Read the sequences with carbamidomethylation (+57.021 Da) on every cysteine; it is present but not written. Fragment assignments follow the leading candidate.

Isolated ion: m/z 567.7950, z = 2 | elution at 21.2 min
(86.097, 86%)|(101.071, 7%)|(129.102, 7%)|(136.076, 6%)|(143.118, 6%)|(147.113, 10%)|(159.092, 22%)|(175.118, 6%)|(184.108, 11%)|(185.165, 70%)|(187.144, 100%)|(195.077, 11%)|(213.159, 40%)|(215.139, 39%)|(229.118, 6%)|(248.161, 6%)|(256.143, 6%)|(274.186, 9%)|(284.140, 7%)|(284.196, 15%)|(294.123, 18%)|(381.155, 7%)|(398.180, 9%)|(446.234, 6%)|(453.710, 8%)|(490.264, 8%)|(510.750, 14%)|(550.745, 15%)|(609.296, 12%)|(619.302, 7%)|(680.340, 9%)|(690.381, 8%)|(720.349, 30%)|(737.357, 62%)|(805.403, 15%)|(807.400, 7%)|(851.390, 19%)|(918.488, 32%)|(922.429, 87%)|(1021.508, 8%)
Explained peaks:
175.118: y1
274.186: y2
490.264: y4
619.302: y5
720.349: y6
851.390: y7
922.429: y8
213.159: b2
284.196: b3
185.165: a2
229.118: internal EV
86.097: L/I immonium
Match: IVAMTESEVR
Certainty: very strong
Formula: C47H83N13O17S; Precursor error: +0.3 ppm; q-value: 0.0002; Source protein: Serine/threonine-protein phosphatase (NEZAVI_LOCUS11006, A0A9P0MRA9); Protein's organism: Nezara viridula
Likely also present: NPWGAYNNAK/2 at m/z 567.77, with y1 147.113, b3 398.180, y4 446.234, y5 609.296, y7 737.357

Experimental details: Source organism: Nezara viridula. Sample conditions: material: salivary glands; sex and stage: mature female; extract: soluble protein extract, trypsin digest. Protease used: trypsin. Data acquired on Q Exactive Plus.